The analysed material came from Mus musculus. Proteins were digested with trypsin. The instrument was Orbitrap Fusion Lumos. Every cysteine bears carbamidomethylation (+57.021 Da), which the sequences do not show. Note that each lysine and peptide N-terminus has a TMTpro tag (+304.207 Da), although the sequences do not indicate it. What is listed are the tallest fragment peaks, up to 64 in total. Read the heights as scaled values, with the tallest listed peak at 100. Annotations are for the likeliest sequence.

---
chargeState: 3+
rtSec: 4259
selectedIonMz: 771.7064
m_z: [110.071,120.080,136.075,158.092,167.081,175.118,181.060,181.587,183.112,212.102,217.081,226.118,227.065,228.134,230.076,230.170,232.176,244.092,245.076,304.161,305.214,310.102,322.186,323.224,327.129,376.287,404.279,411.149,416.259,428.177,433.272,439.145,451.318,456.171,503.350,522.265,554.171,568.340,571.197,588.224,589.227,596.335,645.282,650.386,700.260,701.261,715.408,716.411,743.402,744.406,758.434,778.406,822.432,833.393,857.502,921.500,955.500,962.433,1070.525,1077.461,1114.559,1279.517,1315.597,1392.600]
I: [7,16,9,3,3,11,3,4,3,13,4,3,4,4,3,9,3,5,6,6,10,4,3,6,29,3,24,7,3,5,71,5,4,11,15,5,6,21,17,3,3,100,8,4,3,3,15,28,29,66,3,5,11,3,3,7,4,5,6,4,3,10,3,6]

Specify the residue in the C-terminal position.
R = arginine.

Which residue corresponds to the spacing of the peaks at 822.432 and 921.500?
Between the peaks lies a gap of 99.068, matching valine (V), for which the residue mass is 99.068.

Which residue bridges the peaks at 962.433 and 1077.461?
Observed difference: 115.028. Matching residue: aspartate (D). Residue mass: 115.027.

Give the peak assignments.
b(1) at 404.279, b(2) at 503.350, y(1) at 175.118, b(5) at 822.432, intact tag at 305.214, y(10) at 1279.517, b(6) at 921.500, y(11) at 1392.600, y(7) at 962.433, y(8) at 1077.461, b(3) at 650.386, b(5)-CH4SO at 758.434, b(6)-CH4SO at 857.502, y(6) at 833.393, y(1)-NH3 at 158.092, y(3) at 416.259, a(1) at 376.287

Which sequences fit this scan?
1. VVM[Oxidation]DGVISDDECQELQR (99%)

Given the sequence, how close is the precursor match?
m/z (calc) = 771.7056; error = +1.1 ppm.

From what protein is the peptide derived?
Prolyl 3-hydroxylase 1 (P3h1, Q3V1T4), residues 475 to 491.

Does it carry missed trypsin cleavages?
None were missed.

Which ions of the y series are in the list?
y1, y3, y6, y7, y8, y10 and y11.